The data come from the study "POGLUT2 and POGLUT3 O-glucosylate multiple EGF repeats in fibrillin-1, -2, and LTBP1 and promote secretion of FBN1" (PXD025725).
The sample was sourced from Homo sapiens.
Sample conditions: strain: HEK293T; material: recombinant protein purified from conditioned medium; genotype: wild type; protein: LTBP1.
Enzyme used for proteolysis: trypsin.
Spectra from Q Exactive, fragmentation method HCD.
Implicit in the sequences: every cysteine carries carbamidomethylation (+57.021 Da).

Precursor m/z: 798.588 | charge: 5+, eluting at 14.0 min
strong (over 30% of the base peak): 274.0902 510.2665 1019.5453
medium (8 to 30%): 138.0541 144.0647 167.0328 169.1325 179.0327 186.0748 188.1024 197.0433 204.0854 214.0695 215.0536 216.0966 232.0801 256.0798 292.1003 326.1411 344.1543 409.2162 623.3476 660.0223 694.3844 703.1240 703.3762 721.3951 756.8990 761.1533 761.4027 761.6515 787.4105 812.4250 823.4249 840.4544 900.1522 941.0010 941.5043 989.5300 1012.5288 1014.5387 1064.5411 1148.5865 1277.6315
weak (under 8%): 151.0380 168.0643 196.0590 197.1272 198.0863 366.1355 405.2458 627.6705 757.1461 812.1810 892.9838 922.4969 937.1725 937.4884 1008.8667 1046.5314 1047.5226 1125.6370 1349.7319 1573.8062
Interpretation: NTQPVAKSTHPPPLPAKEEPVEALTFSR plus O-linked sugar of composition HexNAc1Hex1NeuAc2 (+947.323 Da), site not determined
Reliability: 0.90
Lower-ranked matches: none close
Ion assignments: y3 (409.2162), y4 (510.2665), y5 (623.3476), y6 (694.3844), y7 (823.4249), y8 (922.4969), y9 (1019.5453), y10 (1148.5865), y11 (1277.6315), y14 (1573.8062), y14(2+) (787.4105), y17(2+) (941.0010), y17(3+) (627.6705), y18(2+) (989.5300), y18(3+) (660.0223), y25(2+) (1349.7319), y25(3+) (900.1522), b2 (216.0966), b3 (344.1543), b10 (1064.5411), b2-H2O (198.0863), b3-H2O (326.1411), b7-H2O (721.3951), b10-H2O (1046.5314), b10-NH3 (1047.5226), a2 (188.1024), ox HexNAc fragment (138.0541), ox HexNAc fragment (144.0647), ox HexNAc-2H2O (168.0643), ox HexNAc-H2O (186.0748), ox HexNAc (204.0854), ox NeuAc-H2O (274.0902), ox NeuAc (292.1003), ox HexHexNAc (366.1355), Y0(4+) (761.1533), Y0(3+) (1014.5387), int(PV-CO) (169.1325), int(PV) (197.1272), int(PPPL) (405.2458), Y0(4+) 13C (761.4027), Y0(4+) 13C2 (761.6515), y17(2+) 13C (941.5043)